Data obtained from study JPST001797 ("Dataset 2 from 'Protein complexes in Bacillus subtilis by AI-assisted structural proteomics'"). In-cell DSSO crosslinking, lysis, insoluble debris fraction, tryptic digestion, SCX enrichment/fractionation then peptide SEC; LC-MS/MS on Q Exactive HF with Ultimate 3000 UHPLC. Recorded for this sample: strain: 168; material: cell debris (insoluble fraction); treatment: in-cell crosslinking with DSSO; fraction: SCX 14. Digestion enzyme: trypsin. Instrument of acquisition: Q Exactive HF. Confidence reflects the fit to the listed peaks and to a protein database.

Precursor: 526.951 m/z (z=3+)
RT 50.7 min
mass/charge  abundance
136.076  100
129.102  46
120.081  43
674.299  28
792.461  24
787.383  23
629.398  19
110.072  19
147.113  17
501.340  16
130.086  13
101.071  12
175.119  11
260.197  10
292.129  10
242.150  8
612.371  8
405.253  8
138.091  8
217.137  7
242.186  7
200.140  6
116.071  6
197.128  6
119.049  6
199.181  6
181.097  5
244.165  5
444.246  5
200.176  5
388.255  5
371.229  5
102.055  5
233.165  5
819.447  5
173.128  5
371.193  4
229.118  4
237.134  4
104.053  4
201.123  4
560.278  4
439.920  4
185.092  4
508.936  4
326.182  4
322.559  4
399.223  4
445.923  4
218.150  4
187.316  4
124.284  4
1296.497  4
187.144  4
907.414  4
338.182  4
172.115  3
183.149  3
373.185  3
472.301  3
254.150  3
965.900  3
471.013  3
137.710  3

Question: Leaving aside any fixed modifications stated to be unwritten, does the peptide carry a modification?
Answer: None.

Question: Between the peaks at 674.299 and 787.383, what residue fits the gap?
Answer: The separation is 113.084, consistent with leucine or isoleucine (L/I) at residue mass 113.084.

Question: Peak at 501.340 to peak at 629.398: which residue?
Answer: Gap: 128.058 | Match: glutamine (Q) | Residue mass: 128.059

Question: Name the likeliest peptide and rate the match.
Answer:
* KISDDDLYQLQLK (near certain)

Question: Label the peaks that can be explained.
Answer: imm(Q) 101.071, y1-18 129.102, y1-17 130.086, imm(Y) 136.076, y1 147.113, internal-IS-28 173.128, internal-IS 201.123, internal-DL 229.118, internal-QL 242.150, b2 242.186, y2 260.197, internal-YQ 292.129, y3-17 371.229, y3 388.255, b4 444.246, y4 501.340, y5-17 612.371, y5 629.398, b6 674.299, b7 787.383, y6 792.461

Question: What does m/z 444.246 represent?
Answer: The peak at m/z 444.246 belongs to b4, i.e. the first 4 residues (KISD), charge 1+.